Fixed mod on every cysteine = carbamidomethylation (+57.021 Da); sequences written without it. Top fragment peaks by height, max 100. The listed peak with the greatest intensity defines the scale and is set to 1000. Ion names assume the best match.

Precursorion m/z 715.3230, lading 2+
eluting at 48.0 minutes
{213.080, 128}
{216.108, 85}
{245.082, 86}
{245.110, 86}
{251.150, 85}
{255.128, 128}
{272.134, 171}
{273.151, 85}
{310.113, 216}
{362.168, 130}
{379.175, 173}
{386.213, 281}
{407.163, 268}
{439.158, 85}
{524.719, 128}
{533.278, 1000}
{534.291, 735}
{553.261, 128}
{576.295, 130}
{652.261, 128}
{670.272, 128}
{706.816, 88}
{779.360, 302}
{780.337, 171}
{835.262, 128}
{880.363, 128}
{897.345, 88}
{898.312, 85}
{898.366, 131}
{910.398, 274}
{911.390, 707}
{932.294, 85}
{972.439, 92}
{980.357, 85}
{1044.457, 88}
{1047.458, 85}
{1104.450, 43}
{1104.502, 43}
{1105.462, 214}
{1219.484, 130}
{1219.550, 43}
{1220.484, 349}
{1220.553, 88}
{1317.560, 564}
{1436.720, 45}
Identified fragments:
y2-NH3+ 272.13
DGH internal 310.11
y3+ 386.21
PDGH internal 407.16
y4+ 533.28
precursor-NH3++ 706.82
y6+ 779.36
b8+ 897.35
y7+ 910.40
y8+ 1047.46
y9+ 1104.45
y10+ 1219.48
Leading candidate: LPDGHMMDFPNR
Conf.: 0.99
Could also be: -
Mods: none | Monoisotopic mass: 1428.6278 Da | Precursor mass error: +2.5 ppm | Bonds covered: 7 of 11 | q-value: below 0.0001

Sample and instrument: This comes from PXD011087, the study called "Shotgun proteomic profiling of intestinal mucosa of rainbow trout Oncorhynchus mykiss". The specimen is from Oncorhynchus mykiss. Experimental condition: material: posterior intestinal mucosa; treatment: mock exposure (sterile tryptic soya broth); time: 3 days post exposure; extract: FASP tryptic digest. The digest was prepared with trypsin. What were the spectra measured on? TripleTOF 5600.